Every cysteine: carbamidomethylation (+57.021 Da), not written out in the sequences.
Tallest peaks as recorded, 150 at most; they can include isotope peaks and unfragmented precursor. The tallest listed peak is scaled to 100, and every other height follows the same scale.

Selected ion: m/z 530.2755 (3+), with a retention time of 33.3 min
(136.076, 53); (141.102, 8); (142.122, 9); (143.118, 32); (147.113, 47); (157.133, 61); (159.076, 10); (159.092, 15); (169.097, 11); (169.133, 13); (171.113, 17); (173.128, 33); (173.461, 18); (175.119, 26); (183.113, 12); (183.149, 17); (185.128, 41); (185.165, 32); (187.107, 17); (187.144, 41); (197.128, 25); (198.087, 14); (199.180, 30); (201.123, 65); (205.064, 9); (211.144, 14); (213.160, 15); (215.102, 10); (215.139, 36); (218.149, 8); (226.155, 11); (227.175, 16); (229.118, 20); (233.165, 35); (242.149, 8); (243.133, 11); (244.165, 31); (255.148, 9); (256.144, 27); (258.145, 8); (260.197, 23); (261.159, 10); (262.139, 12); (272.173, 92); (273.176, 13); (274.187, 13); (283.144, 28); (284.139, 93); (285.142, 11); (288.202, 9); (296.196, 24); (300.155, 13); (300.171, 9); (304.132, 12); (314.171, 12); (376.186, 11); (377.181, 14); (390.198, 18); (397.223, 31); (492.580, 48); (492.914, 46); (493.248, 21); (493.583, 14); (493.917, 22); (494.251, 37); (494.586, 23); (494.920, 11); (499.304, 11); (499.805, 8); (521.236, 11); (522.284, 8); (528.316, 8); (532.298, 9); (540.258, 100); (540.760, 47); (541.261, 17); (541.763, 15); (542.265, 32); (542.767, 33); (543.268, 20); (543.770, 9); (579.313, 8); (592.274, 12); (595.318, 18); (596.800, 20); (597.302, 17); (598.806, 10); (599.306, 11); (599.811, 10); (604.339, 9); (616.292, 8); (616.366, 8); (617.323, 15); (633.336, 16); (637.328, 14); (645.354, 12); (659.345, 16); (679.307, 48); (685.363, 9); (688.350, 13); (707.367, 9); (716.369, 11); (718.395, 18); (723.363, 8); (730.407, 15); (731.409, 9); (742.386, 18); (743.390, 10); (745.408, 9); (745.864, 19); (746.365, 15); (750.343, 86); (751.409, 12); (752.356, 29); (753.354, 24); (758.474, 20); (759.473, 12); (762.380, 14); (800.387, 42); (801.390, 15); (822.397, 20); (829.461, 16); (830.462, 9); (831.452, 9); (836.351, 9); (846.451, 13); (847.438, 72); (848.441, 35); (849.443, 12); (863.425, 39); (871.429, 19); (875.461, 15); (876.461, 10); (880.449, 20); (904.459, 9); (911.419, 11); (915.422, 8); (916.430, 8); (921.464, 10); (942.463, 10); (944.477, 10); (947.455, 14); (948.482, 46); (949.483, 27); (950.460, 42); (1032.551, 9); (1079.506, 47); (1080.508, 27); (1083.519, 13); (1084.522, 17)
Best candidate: IPWIPASAHEENPK (prob. 90%)
Mods: none
Calculated monoisotopic mass: 1587.8045 Da
Intensity explained: 19%
Bond coverage: 9 of 13
Neutral mass: 1587.805 Da
Explained peaks:
y10++: 540.26
y13+++: 492.58
y10: 1079.51
y1: 147.11
y10++ M+1: 540.76
y13+++ M+1: 492.91
y2: 244.17
b3: 397.22
y10 M+1: 1080.51
y13+++ M+2: 493.25
y11++: 596.80
y11++ M+1: 597.30
y10++ M+2: 541.26
a2: 183.15
imm(W): 159.09
y10++ M+3: 541.76
y6++: 377.18
b2: 211.14
y13+++ M+3: 493.58
y2-H2O: 226.16
y8: 911.42
y5: 616.29

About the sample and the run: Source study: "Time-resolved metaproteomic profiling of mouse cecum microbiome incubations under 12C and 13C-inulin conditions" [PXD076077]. Digestion protease: trypsin. The instrument was Orbitrap Fusion, and the fragmentation method was HCD.